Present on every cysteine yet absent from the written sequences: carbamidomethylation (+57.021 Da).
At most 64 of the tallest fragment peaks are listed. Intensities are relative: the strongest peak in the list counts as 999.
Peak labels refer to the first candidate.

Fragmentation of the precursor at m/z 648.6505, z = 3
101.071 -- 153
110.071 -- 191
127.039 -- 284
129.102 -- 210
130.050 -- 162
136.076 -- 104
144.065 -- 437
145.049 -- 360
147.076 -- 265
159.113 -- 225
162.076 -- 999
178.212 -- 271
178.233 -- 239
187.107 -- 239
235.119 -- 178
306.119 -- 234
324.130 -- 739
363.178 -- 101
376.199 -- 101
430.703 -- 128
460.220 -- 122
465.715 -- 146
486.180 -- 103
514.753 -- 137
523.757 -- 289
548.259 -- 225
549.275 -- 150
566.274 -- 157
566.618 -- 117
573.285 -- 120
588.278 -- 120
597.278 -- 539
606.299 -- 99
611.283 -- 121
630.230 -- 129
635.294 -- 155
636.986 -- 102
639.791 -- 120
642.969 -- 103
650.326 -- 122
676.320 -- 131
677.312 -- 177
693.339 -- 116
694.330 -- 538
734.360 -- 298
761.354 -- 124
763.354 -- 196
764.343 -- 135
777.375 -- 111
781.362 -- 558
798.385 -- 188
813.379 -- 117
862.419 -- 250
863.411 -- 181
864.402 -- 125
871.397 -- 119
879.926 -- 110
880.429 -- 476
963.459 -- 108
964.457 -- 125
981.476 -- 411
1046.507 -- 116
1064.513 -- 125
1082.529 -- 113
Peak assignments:
y1	147.076
y4	460.220
y5	597.278
y6	694.330
y7	781.362
y8	880.429
y9	981.476
y10	1082.529
b2	187.107
b5	549.275
b6	606.299
b7	734.360
b8	862.419
b9	963.459
b10	1064.513
y1-NH3	130.050
y6-NH3	677.312
y7-H2O	763.354
y7-NH3	764.343
y8-NH3	863.411
y9-NH3	964.457
b6-H2O	588.278
b10-H2O	1046.507
b10-H2O(2+)	523.757
b11-H2O(2+)	573.285
b15-NH3(2+)	798.385
a2	159.113
precursor-NH3(3+)	642.969
int PH	235.119
int PHQ	363.178
int PHQGQ	548.259
int PHQGQQ	676.320
Q immonium	101.071
H immonium	110.071
Top hit: VSPHQGQQTTVSPHQGQQ [very strong, 99%]
Mods: none
Calculated monoisotopic mass: 1942.9246 Da
Precursor error: +2.6 ppm
Bonds covered: 12 of 17
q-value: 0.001
Precursor neutral mass: 1942.930 Da
Order taken from the database: V1-S2, P3-Q5, Q15-Q17

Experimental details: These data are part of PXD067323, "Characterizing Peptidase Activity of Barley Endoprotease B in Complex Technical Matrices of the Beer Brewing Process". The study's record names Hordeum vulgare subsp. vulgare and Komagataella phaffii. Barley, malt, wort and beer extracts buffer-exchanged (10 kDa), incubated with r-HvEPB or water (42 °C, 24 h), heat-inactivated; <10 kDa peptidome permeate collected, dried; LC-MS/MS on Orbitrap Fusion Lumos. Was there a digestion step? No, the peptides were measured without protease treatment. MS2 spectra: HCD, acquired on Orbitrap Fusion Lumos.